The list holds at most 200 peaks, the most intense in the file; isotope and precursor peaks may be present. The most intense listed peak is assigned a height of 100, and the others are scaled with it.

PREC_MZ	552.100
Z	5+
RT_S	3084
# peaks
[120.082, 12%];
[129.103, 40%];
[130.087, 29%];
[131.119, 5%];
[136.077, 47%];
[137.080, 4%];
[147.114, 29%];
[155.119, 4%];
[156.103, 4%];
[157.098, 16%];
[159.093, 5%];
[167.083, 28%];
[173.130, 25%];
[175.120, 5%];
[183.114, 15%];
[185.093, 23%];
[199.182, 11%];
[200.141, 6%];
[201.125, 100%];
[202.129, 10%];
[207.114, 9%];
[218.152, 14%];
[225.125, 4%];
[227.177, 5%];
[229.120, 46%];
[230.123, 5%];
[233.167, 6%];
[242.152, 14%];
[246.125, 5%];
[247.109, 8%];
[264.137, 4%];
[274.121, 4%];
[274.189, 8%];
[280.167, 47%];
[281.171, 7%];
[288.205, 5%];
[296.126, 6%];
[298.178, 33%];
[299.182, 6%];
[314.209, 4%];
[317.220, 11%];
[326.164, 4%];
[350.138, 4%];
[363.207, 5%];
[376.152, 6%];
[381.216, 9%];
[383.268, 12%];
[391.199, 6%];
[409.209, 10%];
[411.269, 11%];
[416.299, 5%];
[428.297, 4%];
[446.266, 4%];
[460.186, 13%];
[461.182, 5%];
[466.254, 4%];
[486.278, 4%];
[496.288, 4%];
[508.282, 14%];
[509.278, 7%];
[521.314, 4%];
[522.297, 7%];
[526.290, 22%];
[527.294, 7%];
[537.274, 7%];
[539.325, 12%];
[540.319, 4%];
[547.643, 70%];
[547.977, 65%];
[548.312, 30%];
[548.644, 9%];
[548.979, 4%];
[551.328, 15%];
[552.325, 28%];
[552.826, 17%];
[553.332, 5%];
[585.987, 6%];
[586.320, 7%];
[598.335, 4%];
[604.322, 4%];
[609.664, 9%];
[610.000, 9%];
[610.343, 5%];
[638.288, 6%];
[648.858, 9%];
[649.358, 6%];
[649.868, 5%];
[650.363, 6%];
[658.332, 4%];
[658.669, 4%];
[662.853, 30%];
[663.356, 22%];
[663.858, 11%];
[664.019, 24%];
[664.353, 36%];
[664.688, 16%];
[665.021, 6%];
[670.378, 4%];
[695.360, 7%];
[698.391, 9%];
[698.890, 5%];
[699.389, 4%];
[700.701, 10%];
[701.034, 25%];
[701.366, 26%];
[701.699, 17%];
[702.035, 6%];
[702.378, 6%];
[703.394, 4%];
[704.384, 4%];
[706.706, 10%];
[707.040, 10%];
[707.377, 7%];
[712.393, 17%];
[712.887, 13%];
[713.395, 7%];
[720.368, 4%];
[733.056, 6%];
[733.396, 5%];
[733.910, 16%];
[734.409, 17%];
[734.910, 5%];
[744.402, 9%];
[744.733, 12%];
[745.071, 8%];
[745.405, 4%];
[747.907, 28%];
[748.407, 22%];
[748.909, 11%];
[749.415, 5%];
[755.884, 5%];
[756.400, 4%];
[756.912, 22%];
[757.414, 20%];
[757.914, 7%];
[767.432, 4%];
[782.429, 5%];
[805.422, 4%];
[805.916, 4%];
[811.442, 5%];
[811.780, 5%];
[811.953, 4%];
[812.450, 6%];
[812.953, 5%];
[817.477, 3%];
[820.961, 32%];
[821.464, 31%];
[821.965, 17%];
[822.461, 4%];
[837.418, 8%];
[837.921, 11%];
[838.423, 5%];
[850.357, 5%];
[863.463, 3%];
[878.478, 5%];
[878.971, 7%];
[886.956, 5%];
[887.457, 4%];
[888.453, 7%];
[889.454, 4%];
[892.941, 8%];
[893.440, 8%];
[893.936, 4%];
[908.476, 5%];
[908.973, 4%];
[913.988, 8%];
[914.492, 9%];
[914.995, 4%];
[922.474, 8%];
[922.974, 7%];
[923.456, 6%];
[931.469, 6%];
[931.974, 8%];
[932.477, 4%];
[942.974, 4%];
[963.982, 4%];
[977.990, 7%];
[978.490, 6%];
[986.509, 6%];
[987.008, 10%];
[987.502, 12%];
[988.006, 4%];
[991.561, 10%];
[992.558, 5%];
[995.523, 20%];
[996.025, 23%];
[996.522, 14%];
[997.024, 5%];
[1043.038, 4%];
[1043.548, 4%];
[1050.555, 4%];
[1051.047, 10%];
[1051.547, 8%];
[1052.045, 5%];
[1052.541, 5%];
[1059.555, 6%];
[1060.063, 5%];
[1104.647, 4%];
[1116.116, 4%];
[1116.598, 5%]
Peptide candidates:
#1 VEPSLLQYADWRGHLFLREEVAK (prob. 99%)
Modifications: none
Theoretical neutral mass: 2755.4446 Da
Backbone bonds with an ion: 13 of 22
Residues the ladder does not order: V1-E2, P3-L5, W11-H14, F16-E19
Ion assignments:
120.082 immonium F
129.103 y1-H2O
130.087 y1-NH3
136.077 immonium Y
137.080 immonium Y isotope
147.114 y1
157.098 int. PS-CO
159.093 immonium W
167.083 int. PS-H2O
185.093 int. PS
199.182 int. LL-CO
200.141 y2-H2O
201.125 a2
202.129 a2 isotope
218.152 y2
227.177 int. LL
229.120 b2
230.123 b2 isotope
242.152 int. LQ
298.178 a3
299.182 a3 isotope
314.209 int. SLL
317.220 y3
350.138 int. YAD
446.266 y4
496.288 y8²⁺
508.282 b5-H2O
526.290 b5
527.294 b5 isotope
537.274 int. WRGH
539.325 int. PSLLQ
547.643 y13³⁺
547.977 y13³⁺ isotope
548.312 y13³⁺ 2nd isotope
548.644 y13³⁺ 3rd isotope
585.987 y14³⁺
586.320 y14³⁺ isotope
609.664 y15³⁺
610.000 y15³⁺ isotope
664.019 y16³⁺
664.353 y16³⁺ isotope
664.688 y16³⁺ 2nd isotope
665.021 y16³⁺ 3rd isotope
706.706 y17³⁺
707.040 y17³⁺ isotope
707.377 y17³⁺ 2nd isotope
744.402 y18³⁺
744.733 y18³⁺ isotope
745.071 y18³⁺ 2nd isotope
745.405 y18³⁺ 3rd isotope
767.432 b7
812.450 y13-NH3²⁺
812.953 y13-NH3²⁺ isotope
820.961 y13²⁺
821.464 y13²⁺ isotope
821.965 y13²⁺ 2nd isotope
822.461 y13²⁺ 3rd isotope
878.478 y14²⁺
913.988 y15²⁺
914.492 y15²⁺ isotope
914.995 y15²⁺ 2nd isotope
987.008 y16-NH3²⁺
987.502 y16-NH3²⁺ isotope
988.006 y16-NH3²⁺ 2nd isotope
991.561 y8
992.558 y8 isotope
995.523 y16²⁺
996.025 y16²⁺ isotope
996.522 y16²⁺ 2nd isotope
997.024 y16²⁺ 3rd isotope
1050.555 y17-H2O²⁺
1051.047 y17-NH3²⁺
1051.547 y17-NH3²⁺ isotope
1052.045 y17-NH3²⁺ 2nd isotope
1052.541 y17-NH3²⁺ 3rd isotope
1059.555 y17²⁺
1060.063 y17²⁺ isotope
1104.647 y9

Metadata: Taxon: Homo sapiens. Digestion: trypsin. MS2 fragmentation method: HCD.